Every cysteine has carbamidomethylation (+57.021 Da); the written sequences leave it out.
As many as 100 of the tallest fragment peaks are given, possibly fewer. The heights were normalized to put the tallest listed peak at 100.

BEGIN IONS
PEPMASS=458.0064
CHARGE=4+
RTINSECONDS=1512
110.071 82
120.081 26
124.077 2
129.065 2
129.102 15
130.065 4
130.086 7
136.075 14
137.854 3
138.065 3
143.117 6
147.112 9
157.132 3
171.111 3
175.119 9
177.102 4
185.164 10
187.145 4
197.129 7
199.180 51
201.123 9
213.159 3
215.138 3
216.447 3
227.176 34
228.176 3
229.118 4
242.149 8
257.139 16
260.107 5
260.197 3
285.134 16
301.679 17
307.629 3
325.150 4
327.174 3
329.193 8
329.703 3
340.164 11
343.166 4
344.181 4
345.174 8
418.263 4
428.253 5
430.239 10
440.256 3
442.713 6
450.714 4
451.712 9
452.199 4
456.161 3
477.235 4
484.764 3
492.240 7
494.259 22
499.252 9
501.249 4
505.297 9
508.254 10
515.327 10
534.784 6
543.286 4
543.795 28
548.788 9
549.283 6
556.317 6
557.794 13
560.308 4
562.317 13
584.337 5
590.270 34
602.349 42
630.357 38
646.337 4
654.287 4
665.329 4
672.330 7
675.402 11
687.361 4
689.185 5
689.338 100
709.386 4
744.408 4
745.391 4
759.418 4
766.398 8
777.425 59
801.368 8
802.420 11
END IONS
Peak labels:
- y(1), 147.112
- y(2), 260.197
- y(4), 418.263
- y(5), 505.297
- y(6), 602.349
- y(6)++, 301.679
- b(4), 543.286
- b(5), 672.330
- b(6), 801.368
- b(7)++, 451.712
- b(8)++, 508.254
- b(9)++, 557.794
- y(1)-H2O, 129.102
- y(1)-NH3, 130.086
- y(4)-NH3++, 201.123
- y(6)-H2O, 584.337
- b(7)-H2O++, 442.713
- b(8)-H2O++, 499.252
- b(9)-H2O++, 548.788
- b(9)-NH3++, 549.283
Best candidate: REEKEETLVIPSTGIK (very high)
Chemical formula: C79H137N21O28
Precursor error: +1.3 ppm
Matched intensity: 20%
Cleavages seen: 11 of 15
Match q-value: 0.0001
Protein: Protein LTV1 homolog (LTV1, Q96GA3)

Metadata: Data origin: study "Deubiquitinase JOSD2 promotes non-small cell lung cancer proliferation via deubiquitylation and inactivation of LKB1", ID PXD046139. The biological source of the sample is Homo sapiens. The study asks how the deubiquitinase JOSD2 promotes non-small cell lung cancer growth, and it identifies LKB1 as a substrate whose kinase activity JOSD2 suppresses. The digesting enzyme was trypsin. Instrument: Q Exactive Plus; fragmentation: HCD.